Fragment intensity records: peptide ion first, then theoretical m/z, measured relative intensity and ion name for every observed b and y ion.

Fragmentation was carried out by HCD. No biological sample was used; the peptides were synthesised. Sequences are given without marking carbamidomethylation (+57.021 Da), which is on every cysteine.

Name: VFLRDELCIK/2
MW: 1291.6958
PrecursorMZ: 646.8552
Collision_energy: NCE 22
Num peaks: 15
147.113 94 y1
247.144 15 b2
260.197 66 y2
420.228 35 y3
517.260 48 b8 2+
523.787 23 y8 2+
533.312 38 y4
573.802 39 b9 2+
631.356 58 b5
662.354 44 y5
760.399 53 b6
777.381 17 y6
873.483 33 b7
1033.514 93 b8
1146.598 100 b9

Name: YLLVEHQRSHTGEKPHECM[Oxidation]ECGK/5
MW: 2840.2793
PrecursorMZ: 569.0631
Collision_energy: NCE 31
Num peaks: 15
147.113 41 y1
204.134 21 y2
277.155 100 b2
364.165 20 y3
390.239 6 b3
526.883 8 y13 3+
582.218 21 y9 2+
653.614 11 y16 3+
696.300 63 y17 3+
739.297 19 y12 2+
741.986 55 y18 3+
785.000 89 y19 3+
789.821 25 y13 2+
818.023 57 y20 3+
929.316 8 y7

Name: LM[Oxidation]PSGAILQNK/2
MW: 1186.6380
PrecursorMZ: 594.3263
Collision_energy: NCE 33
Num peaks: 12
147.113 19 y1
261.127 43 b2
261.156 9 y2
389.214 9 y3
464.267 31 y9 2+
502.298 18 y4
537.784 5 y10 2+
573.270 3 b6
615.382 4 y5
743.441 12 y7
830.473 12 y8
927.526 100 y9

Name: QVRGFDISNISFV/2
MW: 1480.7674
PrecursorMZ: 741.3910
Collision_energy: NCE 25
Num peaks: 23
118.086 3 y1
228.134 7 b2
265.155 100 y2
352.187 42 y3
384.235 4 b3
408.722 6 b7 2+
452.238 7 b8 2+
465.271 8 y4
509.259 80 b9 2+
565.801 70 b10 2+
579.314 3 y5
588.325 6 b5
609.317 66 b11 2+
666.346 6 y6
682.852 11 b12 2+
703.352 16 b6
816.436 32 b7
903.468 21 b8
1017.511 66 b9
1130.595 82 b10
1217.627 64 b11
1254.648 4 y11
1364.696 1 b12

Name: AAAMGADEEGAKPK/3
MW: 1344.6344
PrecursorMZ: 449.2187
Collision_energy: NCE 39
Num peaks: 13
143.081 100 b2
147.113 24 y1
214.119 41 b3
244.166 75 y2
372.261 21 y3
437.219 12 y8 2+
443.298 8 y4
500.319 57 y5
501.249 17 y10 2+
629.362 27 y6
758.404 18 y7
873.431 21 y8
1001.490 43 y10

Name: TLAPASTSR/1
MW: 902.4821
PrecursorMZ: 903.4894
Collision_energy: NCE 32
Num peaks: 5
175.119 100 y1
215.139 30 b2
450.231 33 y4
618.321 83 y6
689.358 39 y7

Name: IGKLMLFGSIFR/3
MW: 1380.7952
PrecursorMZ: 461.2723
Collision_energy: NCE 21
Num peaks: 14
261.655 7 y4 2+
290.166 5 y5 2+
322.187 23 y2
328.712 6 b6 2+
363.700 27 y6 2+
402.246 9 b7 2+
435.271 24 y3
522.303 30 y4
543.332 23 b5
579.325 100 y5
634.863 63 y11 2+
656.416 51 b6
726.393 38 y6
803.485 8 b7

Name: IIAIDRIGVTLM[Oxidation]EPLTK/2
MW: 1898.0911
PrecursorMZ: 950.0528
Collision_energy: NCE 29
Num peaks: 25
147.113 18 y1
227.175 18 b2
248.160 49 y2
298.213 15 b3
458.297 100 y4
587.340 17 y5
682.425 10 b6
687.395 26 y12 2+
721.408 8 b13 2+
734.375 8 y6
744.908 9 y13 2+
769.934 8 b14 2+
795.509 16 b7
801.450 8 y14 2+
836.969 17 y15 2+
852.530 8 b8
948.507 17 y8
951.599 25 b9
1052.646 14 b10
1104.597 12 y10
1165.730 25 b11
1312.766 18 b12
1441.808 68 b13
1651.945 17 b15
1752.993 14 b16

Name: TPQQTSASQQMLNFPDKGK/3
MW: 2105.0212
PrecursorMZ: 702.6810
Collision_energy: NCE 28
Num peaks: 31
147.113 21 y1
199.108 23 b2
204.134 30 y2
327.166 4 b3
332.229 40 y3
403.214 5 y7 2+
455.225 28 b4
459.756 18 y8 2+
525.276 13 y9 2+
544.309 94 y5
556.273 17 b5
589.305 14 y10 2+
643.305 15 b6
691.377 50 y6
696.851 16 y12 2+
714.342 41 b7
732.369 18 y13 2+
775.885 33 y14 2+
801.374 18 b8
805.420 100 y7
826.409 58 y15 2+
890.438 44 y16 2+
918.504 75 y8
929.432 27 b9
954.468 32 y17 2+
980.465 6 b18 2+
1002.994 7 y18 2+
1049.545 40 y9
1057.491 30 b10
1177.603 11 y10
1188.531 22 b11

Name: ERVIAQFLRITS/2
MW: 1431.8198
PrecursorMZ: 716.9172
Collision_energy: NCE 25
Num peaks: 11
286.151 8 b2
476.283 4 y4
498.303 3 b4
557.330 17 b9 2+
613.872 4 b10 2+
652.396 100 y11 2+
664.396 23 b11 2+
736.435 4 y6
935.531 5 y8
1048.615 4 y9
1147.683 10 y10

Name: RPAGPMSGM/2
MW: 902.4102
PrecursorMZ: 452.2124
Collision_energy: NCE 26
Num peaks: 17
150.058 79 y1
207.080 66 y2
240.140 11 b5 2+
254.161 8 b2
294.112 36 y3
305.660 3 b6 2+
325.198 7 b3
349.176 14 b7 2+
377.687 12 b8 2+
382.220 19 b4
479.272 3 b5
522.205 5 y5
579.227 4 y6
610.313 100 b6
650.264 2 y7
697.345 90 b7
754.366 84 b8

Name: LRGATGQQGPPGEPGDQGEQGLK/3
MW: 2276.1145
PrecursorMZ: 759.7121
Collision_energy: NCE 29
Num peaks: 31
147.113 4 y1
270.192 2 b2
317.218 3 y3
342.693 2 b7 2+
398.251 3 b4
406.722 2 b8 2+
435.233 20 b9 2+
445.277 4 y4
483.759 15 b10 2+
499.299 5 b5
514.754 72 y10 2+
532.286 2 b11 2+
556.320 4 b6
560.797 8 b12 2+
625.318 26 b13 2+
631.341 6 y6
656.312 5 y13 2+
684.379 24 b7
704.839 75 y14 2+
733.350 16 y15 2+
812.437 27 b8
869.459 77 b9
874.427 5 y8
966.512 6 b10
1028.501 100 y10
1157.543 6 y11
1214.565 7 y12
1249.628 24 b13
1311.618 26 y13
1408.670 4 y14
1465.692 4 y15